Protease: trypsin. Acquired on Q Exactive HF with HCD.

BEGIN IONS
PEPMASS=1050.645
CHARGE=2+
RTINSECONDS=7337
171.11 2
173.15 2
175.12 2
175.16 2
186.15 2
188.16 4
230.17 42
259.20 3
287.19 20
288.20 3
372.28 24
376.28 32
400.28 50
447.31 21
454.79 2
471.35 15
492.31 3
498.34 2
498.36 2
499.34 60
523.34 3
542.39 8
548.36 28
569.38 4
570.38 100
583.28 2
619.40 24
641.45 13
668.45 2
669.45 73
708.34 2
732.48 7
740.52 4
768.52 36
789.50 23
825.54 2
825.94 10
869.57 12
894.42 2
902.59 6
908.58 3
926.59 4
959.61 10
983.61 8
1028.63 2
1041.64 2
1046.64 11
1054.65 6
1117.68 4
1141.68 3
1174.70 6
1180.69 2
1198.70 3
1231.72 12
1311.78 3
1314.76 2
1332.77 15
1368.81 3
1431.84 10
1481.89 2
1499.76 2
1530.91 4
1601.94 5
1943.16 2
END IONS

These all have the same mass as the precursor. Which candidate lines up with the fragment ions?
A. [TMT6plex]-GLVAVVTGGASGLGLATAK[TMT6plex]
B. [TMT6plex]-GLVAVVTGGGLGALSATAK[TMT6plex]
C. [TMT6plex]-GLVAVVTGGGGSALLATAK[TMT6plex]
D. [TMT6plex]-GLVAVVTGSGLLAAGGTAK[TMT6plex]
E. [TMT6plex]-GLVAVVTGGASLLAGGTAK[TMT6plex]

A: [TMT6plex]-GLVAVVTGGASGLGLATAK[TMT6plex]. The number of matched b and y ions is 31 for A, 21 for B, 23 for C, 17 for D and 23 for E.

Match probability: 99%
Annotated peaks:
171.11,internal VA
230.17,intact tag
259.20,a1+
287.19,b1+
372.28,a2+
376.28,y1+
400.28,b2+
447.31,y2+
471.35,a3+
499.34,b3+
542.39,a4+
548.36,y3+
570.38,b4+
619.40,y4+
641.45,a5+
669.45,b5+
732.48,y5+
740.52,a6+
768.52,b6+
789.50,y6+
869.57,b7+
902.59,y7+
908.58,b8-H2O+
926.59,b8+
959.61,y8+
983.61,b9+
1028.63,y9-H2O+
1041.64,parent-H2O++
1046.64,y9+
1054.65,b10+
1117.68,y10+
1141.68,b11+
1174.70,y11+
1180.69,b12-H2O+
1198.70,b12+
1231.72,y12+
1311.78,b13+
1314.76,y13-H2O+
1332.77,y13+
1368.81,b14+
1431.84,y14+
1481.89,b15+
1530.91,y15+
1601.94,y16+